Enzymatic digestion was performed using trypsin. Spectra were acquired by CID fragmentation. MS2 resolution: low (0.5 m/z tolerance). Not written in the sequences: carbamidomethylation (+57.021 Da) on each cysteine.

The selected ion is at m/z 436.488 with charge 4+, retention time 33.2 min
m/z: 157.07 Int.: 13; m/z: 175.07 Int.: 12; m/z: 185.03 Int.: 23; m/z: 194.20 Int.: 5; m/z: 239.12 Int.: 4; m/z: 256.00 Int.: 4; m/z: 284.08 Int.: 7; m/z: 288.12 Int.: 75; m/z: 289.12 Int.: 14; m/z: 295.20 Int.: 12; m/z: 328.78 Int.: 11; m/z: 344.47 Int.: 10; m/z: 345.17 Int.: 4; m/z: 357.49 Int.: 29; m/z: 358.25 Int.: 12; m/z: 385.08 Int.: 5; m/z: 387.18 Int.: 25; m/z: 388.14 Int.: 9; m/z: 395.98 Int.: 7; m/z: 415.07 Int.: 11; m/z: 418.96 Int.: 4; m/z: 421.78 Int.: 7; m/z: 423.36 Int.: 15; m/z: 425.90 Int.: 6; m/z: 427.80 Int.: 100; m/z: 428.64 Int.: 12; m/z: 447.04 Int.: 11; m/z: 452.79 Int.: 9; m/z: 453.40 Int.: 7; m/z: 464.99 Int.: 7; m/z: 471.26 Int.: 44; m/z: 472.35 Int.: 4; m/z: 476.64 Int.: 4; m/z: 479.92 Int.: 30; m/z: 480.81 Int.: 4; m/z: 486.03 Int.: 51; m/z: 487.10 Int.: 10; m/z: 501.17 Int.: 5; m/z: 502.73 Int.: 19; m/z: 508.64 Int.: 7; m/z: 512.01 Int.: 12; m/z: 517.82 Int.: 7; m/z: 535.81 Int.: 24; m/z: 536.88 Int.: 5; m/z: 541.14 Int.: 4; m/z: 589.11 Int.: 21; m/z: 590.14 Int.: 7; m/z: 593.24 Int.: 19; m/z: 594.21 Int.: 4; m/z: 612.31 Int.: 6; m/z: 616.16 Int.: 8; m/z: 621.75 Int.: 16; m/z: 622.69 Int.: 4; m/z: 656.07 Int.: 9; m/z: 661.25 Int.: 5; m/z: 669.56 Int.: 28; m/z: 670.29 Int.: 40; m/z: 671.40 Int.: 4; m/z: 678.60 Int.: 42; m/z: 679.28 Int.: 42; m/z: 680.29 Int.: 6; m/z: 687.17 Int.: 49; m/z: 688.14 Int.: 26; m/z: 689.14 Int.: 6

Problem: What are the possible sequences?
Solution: KEEVKVEVEDGNVLR - 0.99

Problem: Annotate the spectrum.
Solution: {"157.07": "y1-H2O", "175.07": "y1", "288.12": "y2", "357.49": "b9 3+ or b6 2+", "387.18": "y3", "388.14": "y3 13C", "421.78": "b7 2+", "471.26": "b8 2+", "486.03": "b13 3+ or b4", "501.17": "y4", "535.81": "b9 2+", "593.24": "b10 2+", "621.75": "b11 2+", "678.60": "b12 2+ or y12 2+"}

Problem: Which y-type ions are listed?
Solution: y1, y2, y3 and y4.

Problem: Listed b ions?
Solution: b7, b8, b9, b10 and b11.

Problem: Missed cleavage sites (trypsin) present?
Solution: 2 left uncut: after K1 and K5.